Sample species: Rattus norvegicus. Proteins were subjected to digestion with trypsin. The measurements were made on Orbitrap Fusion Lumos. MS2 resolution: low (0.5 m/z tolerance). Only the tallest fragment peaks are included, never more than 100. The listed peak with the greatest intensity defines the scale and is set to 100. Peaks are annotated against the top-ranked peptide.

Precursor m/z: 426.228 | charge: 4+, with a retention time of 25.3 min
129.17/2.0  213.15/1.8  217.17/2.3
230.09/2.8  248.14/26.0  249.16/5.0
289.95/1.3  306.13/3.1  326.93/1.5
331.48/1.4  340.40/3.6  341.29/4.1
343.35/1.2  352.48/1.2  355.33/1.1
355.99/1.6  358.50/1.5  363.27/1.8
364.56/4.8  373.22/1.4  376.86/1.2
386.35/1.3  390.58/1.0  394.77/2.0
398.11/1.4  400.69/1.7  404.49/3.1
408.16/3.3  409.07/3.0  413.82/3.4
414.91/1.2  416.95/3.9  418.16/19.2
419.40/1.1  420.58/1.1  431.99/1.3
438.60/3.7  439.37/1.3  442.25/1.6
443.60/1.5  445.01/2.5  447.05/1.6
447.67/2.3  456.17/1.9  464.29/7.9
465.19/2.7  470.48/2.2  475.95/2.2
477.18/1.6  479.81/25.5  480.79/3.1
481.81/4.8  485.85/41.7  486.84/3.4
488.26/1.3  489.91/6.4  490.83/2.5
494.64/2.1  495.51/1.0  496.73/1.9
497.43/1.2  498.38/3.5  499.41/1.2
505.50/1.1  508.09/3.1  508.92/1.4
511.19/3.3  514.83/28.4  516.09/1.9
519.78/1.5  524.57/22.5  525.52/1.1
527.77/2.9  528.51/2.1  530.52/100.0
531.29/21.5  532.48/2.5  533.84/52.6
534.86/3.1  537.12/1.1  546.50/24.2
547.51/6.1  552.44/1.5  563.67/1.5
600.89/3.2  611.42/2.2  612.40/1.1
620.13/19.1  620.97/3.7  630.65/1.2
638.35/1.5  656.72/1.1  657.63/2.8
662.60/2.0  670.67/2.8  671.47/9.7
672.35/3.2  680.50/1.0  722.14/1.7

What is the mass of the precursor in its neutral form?
1700.883 Da, from (m/z − 1.00728) × 4.

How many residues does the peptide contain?
Peptide length = 14 residues.

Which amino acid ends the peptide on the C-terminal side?
That is lysine (K).

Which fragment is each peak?
- 530.52: y13+++
- 485.85: b12+++
- 248.14: y2
- 546.50: b9++
- 418.16: y7-H2O++
- 620.13: y10++ or b10++

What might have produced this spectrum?
* IPRPNRDELFTDTK, probability 0.98